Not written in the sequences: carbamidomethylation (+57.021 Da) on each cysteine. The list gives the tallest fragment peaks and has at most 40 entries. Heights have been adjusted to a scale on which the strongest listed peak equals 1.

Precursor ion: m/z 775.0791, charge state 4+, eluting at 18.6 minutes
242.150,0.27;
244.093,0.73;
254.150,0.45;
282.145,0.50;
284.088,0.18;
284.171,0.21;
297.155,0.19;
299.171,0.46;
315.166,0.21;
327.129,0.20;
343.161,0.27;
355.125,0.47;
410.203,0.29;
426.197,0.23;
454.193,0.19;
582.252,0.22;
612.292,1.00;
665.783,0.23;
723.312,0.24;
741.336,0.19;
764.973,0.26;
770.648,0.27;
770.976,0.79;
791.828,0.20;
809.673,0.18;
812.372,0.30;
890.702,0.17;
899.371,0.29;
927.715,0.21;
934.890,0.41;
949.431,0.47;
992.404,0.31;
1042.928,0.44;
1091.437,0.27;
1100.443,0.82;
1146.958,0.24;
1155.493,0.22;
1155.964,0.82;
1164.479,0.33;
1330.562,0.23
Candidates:
- EGLQGDAVQDTDASQHDHEDHAEPACHK (99%)
Molecular formula: C124H185N41O51S | Theoretical neutral mass: 3096.2864 Da | Precursor mass error: +0.3 ppm | Bond coverage: 15 of 27 | Observed mass: 3096.287 Da
Assignments: {"284.17": "y2", "612.29": "y5", "741.34": "y6", "812.37": "y7", "949.43": "y8", "1330.56": "y11", "665.78": "y11^2", "791.83": "y13^2", "899.37": "y15^2", "934.89": "y16^2", "992.40": "y17^2", "1042.93": "y18^2", "1100.44": "y19^2", "1164.48": "y20^2", "809.67": "y21^3", "890.70": "y24^3", "1091.44": "y19-18^2", "1155.96": "y20-17^2", "282.15": "b3-18", "410.20": "b4-18", "582.25": "b6-18", "242.15": "int LQ", "244.09": "int QD", "299.17": "int GLQ", "343.16": "int VQD"}

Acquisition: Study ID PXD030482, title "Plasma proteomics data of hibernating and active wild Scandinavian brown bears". The sample material stems from Ursus arctos arctos. Experimental condition: material: blood plasma (EDTA); extract: 50K MWCO filter permeate. The proteins had been digested by trypsin. Precursors were fragmented using HCD; instrument: Q Exactive HF.